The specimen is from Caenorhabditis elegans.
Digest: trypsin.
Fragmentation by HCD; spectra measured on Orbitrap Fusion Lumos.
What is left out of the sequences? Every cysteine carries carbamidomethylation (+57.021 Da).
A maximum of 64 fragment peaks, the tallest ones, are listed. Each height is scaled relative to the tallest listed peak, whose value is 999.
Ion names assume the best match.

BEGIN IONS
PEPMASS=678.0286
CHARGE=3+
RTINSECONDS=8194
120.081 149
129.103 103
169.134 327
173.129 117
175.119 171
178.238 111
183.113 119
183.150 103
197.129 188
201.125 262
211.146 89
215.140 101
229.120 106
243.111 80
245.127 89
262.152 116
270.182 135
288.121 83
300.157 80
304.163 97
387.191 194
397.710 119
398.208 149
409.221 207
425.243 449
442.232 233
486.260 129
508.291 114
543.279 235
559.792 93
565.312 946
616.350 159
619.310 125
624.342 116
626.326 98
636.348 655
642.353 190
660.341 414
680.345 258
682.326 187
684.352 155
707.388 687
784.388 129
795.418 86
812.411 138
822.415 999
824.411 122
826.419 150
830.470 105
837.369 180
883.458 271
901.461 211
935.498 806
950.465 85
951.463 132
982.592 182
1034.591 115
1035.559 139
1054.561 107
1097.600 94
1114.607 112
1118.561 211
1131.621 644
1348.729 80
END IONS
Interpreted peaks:
ion	m/z
immonium F	120.081
internal-PV-CO	169.134
a2	173.129
y1	175.119
b2-H2O	183.113
internal-PV	197.129
b2	201.125
internal-IN(+0.98)	229.120
y2-NH3	245.127
y2	262.152
internal-TAD	288.121
internal-IN(+0.98)A	300.157
b4	387.191
y3	409.221
internal-PVIN(+0.98)	425.243
b5	486.260
y4	508.291
b6	543.279
y5	565.312
b7-H2O	624.342
y6	636.348
b7	642.353
y7	707.388
b9-H2O	812.411
y8	822.415
b10-H2O	883.458
b10	901.461
y9	935.498
b12	1097.600
y11-NH3	1114.607
y11	1131.621
First choice: VTADVGVTSAPVIN(+0.98)AAGVFSR
Probability correct: 99%
Also possible: -
PTMs: deamidation on N14
Molecular formula: C89H146N24O30
Calculated mass: 2031.0637 Da
Precursor mass error: +0.1 ppm
Intensity explained: 66%
Bonds covered: 15 of 20
Taxon: Caenorhabditis elegans
Measured neutral mass: 2031.064 Da